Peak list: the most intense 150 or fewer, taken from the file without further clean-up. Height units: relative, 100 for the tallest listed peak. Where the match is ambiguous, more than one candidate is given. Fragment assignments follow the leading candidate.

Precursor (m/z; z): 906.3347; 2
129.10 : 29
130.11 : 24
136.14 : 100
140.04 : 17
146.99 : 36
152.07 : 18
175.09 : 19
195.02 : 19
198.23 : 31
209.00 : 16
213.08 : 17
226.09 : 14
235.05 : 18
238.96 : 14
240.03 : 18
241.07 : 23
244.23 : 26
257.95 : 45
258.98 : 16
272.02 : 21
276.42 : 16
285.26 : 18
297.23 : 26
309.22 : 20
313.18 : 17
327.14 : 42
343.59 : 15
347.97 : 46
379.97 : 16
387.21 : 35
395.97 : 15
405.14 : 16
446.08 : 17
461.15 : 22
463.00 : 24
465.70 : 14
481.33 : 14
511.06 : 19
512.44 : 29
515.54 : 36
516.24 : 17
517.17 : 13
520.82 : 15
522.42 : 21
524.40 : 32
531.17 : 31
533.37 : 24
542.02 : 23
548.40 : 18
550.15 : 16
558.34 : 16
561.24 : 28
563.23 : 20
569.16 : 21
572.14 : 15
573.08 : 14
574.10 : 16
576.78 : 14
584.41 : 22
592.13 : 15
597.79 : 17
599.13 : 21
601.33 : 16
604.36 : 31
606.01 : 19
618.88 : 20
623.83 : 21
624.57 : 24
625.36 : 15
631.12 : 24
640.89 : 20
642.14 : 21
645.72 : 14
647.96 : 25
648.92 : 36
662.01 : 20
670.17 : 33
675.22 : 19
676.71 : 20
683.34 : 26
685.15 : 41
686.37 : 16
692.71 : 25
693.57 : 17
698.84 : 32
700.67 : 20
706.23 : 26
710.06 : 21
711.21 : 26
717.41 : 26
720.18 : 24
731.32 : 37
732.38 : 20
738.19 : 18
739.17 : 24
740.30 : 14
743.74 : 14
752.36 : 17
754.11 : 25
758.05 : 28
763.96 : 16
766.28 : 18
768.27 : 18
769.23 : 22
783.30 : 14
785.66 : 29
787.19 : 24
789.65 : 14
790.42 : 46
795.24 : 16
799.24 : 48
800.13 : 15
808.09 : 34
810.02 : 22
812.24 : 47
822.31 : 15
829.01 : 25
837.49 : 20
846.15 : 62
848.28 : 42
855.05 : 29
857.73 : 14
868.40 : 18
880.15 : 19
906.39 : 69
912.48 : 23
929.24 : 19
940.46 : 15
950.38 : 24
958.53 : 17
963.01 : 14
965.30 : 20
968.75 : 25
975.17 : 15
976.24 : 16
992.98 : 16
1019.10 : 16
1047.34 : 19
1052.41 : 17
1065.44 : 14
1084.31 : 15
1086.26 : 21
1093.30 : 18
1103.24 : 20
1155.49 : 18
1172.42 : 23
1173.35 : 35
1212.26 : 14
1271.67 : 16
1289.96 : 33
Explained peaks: y7-98 = 846.15, b3-18 = 327.14, y10(2+) or y11-98(2+) = 685.15, y6-98 = 731.32, y1 = 146.99, y1-18 = 129.10, a6 = 711.21, y4 = 533.37, b6 = 739.17, y6-98 13C = 732.38, b7 = 868.40, b2-18 = 213.08, y3 = 405.14, b6 13C = 740.30
Interpretation: ETNVS[Phospho]KEDT[Phospho]DQEEK
Probability correct: 75%
Alternative assignments: ET[Phospho]NVSKEDT[Phospho]DQEEK 20%
Same sequence; the site is what is uncertain.
Protein: PC4 and SFRS1-interacting protein (Psip1, Q99JF8)
Location: 114-127

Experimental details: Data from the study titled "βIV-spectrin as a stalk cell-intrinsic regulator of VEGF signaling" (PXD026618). Organism: Mus musculus. Experimental condition: material: endothelial cells; extract: phosphopeptide enrichment, TiO2. The instrument in this experiment was Orbitrap Fusion Lumos. Expect fragment mass errors of up to 0.5 m/z.